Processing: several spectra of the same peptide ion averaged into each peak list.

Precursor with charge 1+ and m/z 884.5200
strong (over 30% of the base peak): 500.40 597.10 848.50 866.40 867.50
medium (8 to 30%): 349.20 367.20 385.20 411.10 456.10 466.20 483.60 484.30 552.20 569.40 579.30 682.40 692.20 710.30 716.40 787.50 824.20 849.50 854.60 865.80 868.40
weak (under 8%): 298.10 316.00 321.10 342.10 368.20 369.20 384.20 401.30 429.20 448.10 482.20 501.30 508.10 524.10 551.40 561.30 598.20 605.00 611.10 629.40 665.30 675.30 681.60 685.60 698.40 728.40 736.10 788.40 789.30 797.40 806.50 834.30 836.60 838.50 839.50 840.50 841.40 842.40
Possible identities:
#1 PASEVLLR (prob. 0.99)
Mods: none
Calculated mass: 883.5127 Da
Explained intensity: 44%
Cleavages seen: 5 of 7
Residues the ladder does not order: S3-E4
What each peak is: 367.20 is b4-H2O; 368.20 is b4-H2O 13C; 385.20 is b4; 466.20 is b5-H2O; 484.30 is b5; 500.40 is y4; 501.30 is y4 13C; 569.40 is a6; 579.30 is b6-H2O; 682.40 is a7; 710.30 is b7; 716.40 is y6; 787.50 is y7; 788.40 is y7 13C; 866.40 is precursor-H2O

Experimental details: Sampled organism(s): Escherichia coli. MS/MS fragmentation: CID. Fragment masses are of low resolution, good to about 0.5 m/z.